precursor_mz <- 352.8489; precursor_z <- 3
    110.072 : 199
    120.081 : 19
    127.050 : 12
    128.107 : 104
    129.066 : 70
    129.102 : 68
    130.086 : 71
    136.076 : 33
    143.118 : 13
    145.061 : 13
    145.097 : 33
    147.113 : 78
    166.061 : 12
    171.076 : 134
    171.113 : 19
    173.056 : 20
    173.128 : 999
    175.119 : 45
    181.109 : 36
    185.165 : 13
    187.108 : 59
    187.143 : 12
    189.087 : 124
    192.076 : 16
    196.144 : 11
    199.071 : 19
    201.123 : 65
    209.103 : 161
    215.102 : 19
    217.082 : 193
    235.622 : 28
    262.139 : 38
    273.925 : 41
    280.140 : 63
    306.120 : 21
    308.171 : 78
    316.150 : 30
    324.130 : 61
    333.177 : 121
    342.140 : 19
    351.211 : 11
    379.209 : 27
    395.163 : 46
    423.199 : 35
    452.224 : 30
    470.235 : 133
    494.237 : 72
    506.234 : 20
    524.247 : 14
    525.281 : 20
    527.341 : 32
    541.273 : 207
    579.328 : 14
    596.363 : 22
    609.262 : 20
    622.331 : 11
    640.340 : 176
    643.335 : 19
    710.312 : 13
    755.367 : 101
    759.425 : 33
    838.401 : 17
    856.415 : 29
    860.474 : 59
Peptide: SITDVAHADK
Match confidence: very strong, 99%
Not ruled out: none close
Modifications: none
Elemental formula: C44H73N13O17
Calculated mass: 1055.5247 Da
Mass error: +0.1 ppm
Matched intensity: 77%
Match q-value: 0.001
Observed mass: 1055.525 Da
Order not shown by the fragments: S1-I2
Ion assignments: 173.128 (a2), 541.273 (y5), 110.072 (immonium H), 217.082 (int TD), 640.340 (y6), 209.103 (int AH), 470.235 (y4), 189.087 (int TD-CO), 333.177 (y3), 755.367 (y7), 308.171 (int VAH), 147.113 (y1), 130.086 (y1-NH3), 129.102 (y1-H2O), 201.123 (b2), 280.140 (int AHA), 324.130 (int HAD), 187.108 (int DV-CO), 262.139 (y2), 181.109 (int AH-CO), 423.199 (int DVAH), 452.224 (y4-H2O), 316.150 (y3-NH3), 856.415 (y8), 235.622 (y4^2), 379.209 (int VAHA), 199.071 (int TD-H2O), 215.102 (int DV), 171.113 (int VA), 838.401 (y8-H2O), 524.247 (y5-NH3), 143.118 (int VA-CO), 622.331 (y6-H2O)

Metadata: Organisms in this study: Spodoptera frugiperda and Trichoplusia ni. The sample: strain: Sf21; material: cells; extract: tryptic peptides, high pH reversed-phase prefractionated; method: MaxQuant Andromeda peak list, HCD FTMS. Proteins were proteolysed with trypsin. Note that fragments of known charge are reported as if singly charged.